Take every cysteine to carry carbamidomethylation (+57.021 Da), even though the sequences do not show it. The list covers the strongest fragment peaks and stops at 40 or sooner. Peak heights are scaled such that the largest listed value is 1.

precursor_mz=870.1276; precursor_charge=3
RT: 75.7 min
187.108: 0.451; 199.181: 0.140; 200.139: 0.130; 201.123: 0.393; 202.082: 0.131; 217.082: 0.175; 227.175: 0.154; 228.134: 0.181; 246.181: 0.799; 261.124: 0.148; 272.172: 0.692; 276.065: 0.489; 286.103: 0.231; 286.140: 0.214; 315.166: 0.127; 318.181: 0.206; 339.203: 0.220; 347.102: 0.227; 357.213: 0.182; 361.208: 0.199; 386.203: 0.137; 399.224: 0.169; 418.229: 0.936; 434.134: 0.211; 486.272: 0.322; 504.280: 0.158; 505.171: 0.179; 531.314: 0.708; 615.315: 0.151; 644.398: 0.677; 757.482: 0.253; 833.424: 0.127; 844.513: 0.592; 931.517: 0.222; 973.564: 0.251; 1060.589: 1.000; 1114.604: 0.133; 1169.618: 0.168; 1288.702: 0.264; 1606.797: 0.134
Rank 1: SVLGFLSNIASACDISESILLGDVK, probable, 90%
Molecular formula: C114H190N28O39S; Monoisotopic mass: 2607.3466 Da; Mass error: +5.5 ppm; Intensity explained: 85%; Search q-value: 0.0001; Protein's organism: Aliivibrio salmonicida
Explained peaks:
187.108: 0.451 = b2; 199.181: 0.140 = internal-IL-CO; 200.139: 0.130 = internal-NI-CO; 201.123: 0.393 = internal-LS; 202.082: 0.131 = internal-SN; 217.082: 0.175 = internal-SE; 227.175: 0.154 = internal-IL; 228.134: 0.181 = internal-NI; 246.181: 0.799 = y2; 261.124: 0.148 = n/a; 272.172: 0.692 = n/a; 276.065: 0.489 = internal-CD; 286.103: 0.231 = n/a; 286.140: 0.214 = internal-LGD; 315.166: 0.127 = internal-LSN; 318.181: 0.206 = internal-LGF; 339.203: 0.220 = b4-H2O; 347.102: 0.227 = internal-ACD; 357.213: 0.182 = b4; 361.208: 0.199 = y3; 386.203: 0.137 = internal-SNIA; 399.224: 0.169 = internal-LLGD; 418.229: 0.936 = y4; 434.134: 0.211 = internal-SACD; 486.272: 0.322 = b5-H2O; 504.280: 0.158 = b5; 505.171: 0.179 = n/a; 531.314: 0.708 = y5; 615.315: 0.151 = n/a; 644.398: 0.677 = y6; 757.482: 0.253 = y7; 833.424: 0.127 = n/a; 844.513: 0.592 = y8; 931.517: 0.222 = b9; 973.564: 0.251 = y9; 1060.589: 1.000 = y10; 1114.604: 0.133 = n/a; 1169.618: 0.168 = n/a; 1288.702: 0.264 = y12; 1606.797: 0.134 = y15

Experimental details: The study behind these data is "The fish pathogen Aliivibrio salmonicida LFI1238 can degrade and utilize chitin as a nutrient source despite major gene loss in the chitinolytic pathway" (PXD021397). Material from Aliivibrio salmonicida LFI1238 was analysed. Conditions of this sample: strain: LFI1238; medium: minimal medium with 1% beta-chitin as sole carbon source; time: mid-exponential phase. The digesting enzyme was trypsin. Spectra were acquired by HCD fragmentation; the instrument was Q Exactive.